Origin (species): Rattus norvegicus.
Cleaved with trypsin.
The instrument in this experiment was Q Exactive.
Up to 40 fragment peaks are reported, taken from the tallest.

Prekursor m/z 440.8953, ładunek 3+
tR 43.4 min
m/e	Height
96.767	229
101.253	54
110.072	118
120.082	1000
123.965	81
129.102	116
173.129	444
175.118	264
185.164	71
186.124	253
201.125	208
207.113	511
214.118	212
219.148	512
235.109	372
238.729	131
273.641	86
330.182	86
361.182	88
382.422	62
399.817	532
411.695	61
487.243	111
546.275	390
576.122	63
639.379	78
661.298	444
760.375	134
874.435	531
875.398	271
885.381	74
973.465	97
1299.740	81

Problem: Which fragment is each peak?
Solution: 120.082 [F immonium] | 173.129 [a2] | 661.298 [y5] | 546.275 [y4] | 175.118 [y1] | 186.124 [int VN-28] | 214.118 [int VN] | 201.125 [b2] | 760.375 [y6] | 110.072 [H immonium] | 487.243 [y8^2] | 361.182 [int FVN] | 330.182 [b3-18] | 273.641 [y4^2]

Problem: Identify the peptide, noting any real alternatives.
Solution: LSFVNVDSHFR (near certain, 99%)

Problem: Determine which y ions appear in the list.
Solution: y1, y4, y5, y6 and y8.

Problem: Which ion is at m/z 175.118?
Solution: The signal at m/z 175.118 is annotated y1: the last residue (R), charge 1+.